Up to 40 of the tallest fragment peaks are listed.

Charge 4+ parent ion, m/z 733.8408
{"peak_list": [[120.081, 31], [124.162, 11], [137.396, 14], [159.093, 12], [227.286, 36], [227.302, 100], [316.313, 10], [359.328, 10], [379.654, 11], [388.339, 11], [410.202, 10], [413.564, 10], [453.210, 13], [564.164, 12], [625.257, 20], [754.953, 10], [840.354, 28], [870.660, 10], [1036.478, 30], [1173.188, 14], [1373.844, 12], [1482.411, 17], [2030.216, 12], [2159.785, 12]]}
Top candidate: VSNSALVSAFMTELETDTPVSQGDYDR, tentative
Measured neutral mass: 2931.334 Da
Annotation:
  120.081 immonium F
  1036.478 y9
  840.354 y7
  625.257 y5
  453.210 y3

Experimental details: Species sampled: Arabidopsis thaliana. Recorded for this sample: strain: Col-0; material: seedlings, 7-day-old; extract: streptavidin pull-down of biotinylated proteins, on-bead trypsin digest. Digestion enzyme: trypsin. The spectra come from Orbitrap Exploris 480, and fragmentation was by HCD.